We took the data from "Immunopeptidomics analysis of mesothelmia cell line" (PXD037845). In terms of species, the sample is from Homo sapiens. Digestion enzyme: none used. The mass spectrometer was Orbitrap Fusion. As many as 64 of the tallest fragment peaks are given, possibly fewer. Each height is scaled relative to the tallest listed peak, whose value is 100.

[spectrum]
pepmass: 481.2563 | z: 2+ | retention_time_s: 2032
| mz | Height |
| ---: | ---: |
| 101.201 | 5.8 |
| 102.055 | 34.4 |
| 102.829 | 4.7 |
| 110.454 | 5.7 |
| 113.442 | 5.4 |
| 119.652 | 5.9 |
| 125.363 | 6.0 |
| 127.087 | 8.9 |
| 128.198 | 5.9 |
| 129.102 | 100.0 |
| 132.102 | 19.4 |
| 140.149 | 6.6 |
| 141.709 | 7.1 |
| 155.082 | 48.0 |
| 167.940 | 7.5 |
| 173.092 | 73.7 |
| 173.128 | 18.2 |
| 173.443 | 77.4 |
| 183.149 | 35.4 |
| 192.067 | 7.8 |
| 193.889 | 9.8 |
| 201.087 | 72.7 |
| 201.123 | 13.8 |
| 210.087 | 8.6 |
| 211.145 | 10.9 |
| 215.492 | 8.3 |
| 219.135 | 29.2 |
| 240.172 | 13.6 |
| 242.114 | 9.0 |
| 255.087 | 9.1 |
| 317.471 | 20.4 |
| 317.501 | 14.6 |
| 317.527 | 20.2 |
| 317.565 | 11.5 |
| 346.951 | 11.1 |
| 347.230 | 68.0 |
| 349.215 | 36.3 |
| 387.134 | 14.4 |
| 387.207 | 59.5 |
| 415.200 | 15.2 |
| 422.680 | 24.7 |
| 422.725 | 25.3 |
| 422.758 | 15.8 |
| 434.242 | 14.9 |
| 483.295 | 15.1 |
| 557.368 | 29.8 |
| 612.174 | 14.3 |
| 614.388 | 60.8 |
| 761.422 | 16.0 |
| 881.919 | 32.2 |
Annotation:
immonium E: 102.055
y(1): 132.102
a(2): 173.092
b(2): 201.087
y(2)-H2O: 201.123
y(2): 219.135
y(3): 347.230
b(4)-H2O: 387.134
int. M[+15.9949]GPI: 415.200
y(5): 557.368
y(6): 614.388
y(7): 761.422
First choice: AEM[+15.9949]GPIKSL
Confidence in the match: near certain, 99%
Modified residues: oxidation on M3
Calculated mass: 960.4950 Da
Mass error: +3.1 ppm
Backbone bonds with an ion: 6 of 8
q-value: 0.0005
Protein match: Sodium channel protein type 5 subunit alpha (SCN5A, Q14524)
Protein's organism: Homo sapiens
Precursor neutral mass: 960.498 Da